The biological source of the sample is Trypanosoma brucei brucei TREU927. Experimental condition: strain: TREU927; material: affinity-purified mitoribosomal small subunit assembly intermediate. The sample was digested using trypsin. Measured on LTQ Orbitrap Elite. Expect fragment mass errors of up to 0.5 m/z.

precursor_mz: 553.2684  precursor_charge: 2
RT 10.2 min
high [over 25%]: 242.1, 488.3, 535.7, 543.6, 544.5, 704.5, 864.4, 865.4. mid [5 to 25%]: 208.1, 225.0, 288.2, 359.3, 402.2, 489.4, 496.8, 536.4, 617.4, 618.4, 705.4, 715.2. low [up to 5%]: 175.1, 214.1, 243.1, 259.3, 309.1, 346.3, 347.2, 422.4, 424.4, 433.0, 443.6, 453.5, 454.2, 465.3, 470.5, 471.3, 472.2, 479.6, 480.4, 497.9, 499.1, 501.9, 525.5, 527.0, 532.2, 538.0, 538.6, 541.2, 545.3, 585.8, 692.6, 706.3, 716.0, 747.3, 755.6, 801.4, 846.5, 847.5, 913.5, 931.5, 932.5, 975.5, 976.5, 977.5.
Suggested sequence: LQC(+57.02)SEEALR, confident
PTMs: carbamidomethylation on C3 | From protein: LysM domain-containing protein (Tb05.45E22.300, Q57Z45) | Protein's organism: Trypanosoma brucei | Precursor neutral mass: 1104.522 Da | Stretches of unproven order: none
Annotated peaks: 864.4 (y(7)), 242.1 (b(2)), 544.5 (precursor-H2O++), 488.3 (y(4)), 704.5 (y(6)), 865.4 (y(7) M+1), 496.8 (y(8)++), 225.0 (b(2)-NH3), 402.2 (b(3)), 705.4 (y(6) M+1), 489.4 (y(4) M+1), 617.4 (y(5)), 359.3 (y(3)), 288.2 (y(2)), 175.1 (y(1)), 931.5 (b(8)), 975.5 (y(8)-NH3), 214.1 (a(2)), 846.5 (y(7)-H2O), 976.5 (y(8)-NH3 M+1), 932.5 (b(8) M+1), 747.3 (b(6))